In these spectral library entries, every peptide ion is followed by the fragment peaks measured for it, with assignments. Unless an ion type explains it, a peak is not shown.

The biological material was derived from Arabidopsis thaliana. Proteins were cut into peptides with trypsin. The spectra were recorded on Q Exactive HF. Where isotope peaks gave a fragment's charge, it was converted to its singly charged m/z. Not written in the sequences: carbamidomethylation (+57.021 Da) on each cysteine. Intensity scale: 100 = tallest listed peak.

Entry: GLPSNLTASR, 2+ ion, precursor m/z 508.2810
86.097 14 imm L/I
143.118 23 a2
157.097 8 int PS-CO
171.113 7 b2
175.119 3 y1
185.092 10 int PS
281.125 2 int PSN-H2O
299.134 5 int PSN
333.188 3 y3
412.220 2 int LPSN
414.221 4 y8-H2O^2
434.236 13 y4
547.319 5 y5
661.364 14 y6
748.394 19 y7
828.423 8 y8-NH3
845.447 100 y8
Confidence in the match: 99%